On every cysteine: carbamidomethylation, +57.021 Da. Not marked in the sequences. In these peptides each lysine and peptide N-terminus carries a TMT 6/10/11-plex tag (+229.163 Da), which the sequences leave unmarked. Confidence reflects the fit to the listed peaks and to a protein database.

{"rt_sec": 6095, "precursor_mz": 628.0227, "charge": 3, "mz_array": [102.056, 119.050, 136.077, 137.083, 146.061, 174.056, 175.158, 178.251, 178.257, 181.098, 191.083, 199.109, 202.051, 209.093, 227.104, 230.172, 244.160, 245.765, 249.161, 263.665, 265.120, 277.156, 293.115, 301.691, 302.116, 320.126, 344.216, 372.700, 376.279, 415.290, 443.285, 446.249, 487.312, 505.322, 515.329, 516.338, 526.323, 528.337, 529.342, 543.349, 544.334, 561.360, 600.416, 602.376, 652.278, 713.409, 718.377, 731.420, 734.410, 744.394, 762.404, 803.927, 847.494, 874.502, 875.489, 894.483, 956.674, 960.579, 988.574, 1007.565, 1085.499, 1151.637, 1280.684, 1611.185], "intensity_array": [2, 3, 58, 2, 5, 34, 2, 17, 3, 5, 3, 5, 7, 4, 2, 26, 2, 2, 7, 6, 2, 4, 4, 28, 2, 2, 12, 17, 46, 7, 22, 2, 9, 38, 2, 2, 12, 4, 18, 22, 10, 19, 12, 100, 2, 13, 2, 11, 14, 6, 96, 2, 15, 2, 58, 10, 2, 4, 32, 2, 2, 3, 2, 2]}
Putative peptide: NVTW(diox)ILYEPEK
Est. probability: 0.90
Modifications: dioxidation on W4; Molecular formula: C82[13C]8H138N16[15N]2O25; Intensity explained: 77%; Organism: Desulfitobacterium hafniense; Neutral mass: 1881.046 Da; Order not fixed by the main ion series: none
Fragment assignments:
mz,ion
602.376,y3
762.404,b4
875.489,b5
136.077,imm Y
376.279,y1
505.322,y2
988.574,b6
301.691,y3^2
230.172,cleaved tag
443.285,b2
847.494,a5
734.410,a4
713.409,y4-H2O
344.216,b1
526.323,b3-H2O
731.420,y4
544.334,b3
894.483,y5
487.312,y2-H2O
249.161,internal LY-CO
415.290,a2
744.394,b4-H2O
199.109,internal EP-CO
960.579,a6
209.093,internal EP-H2O
277.156,internal LY
293.115,internal YE
1151.637,b7
265.120,internal YE-CO
516.338,a3
227.104,internal EP
102.056,imm E
1280.684,b8
1007.565,y6
244.160,y2-H2O^2
302.116,internal TW(diox)-H2O
320.126,internal TW(diox)

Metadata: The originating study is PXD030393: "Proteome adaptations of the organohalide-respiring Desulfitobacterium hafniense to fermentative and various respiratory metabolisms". Biological source: Desulfitobacterium hafniense DCB-2. The sample: strain: DCB-2; material: cells; extract: OFF-Gel peptide fraction; fraction: 03. The digestion used trypsin. MS2 spectra: HCD, acquired on Orbitrap Fusion Lumos.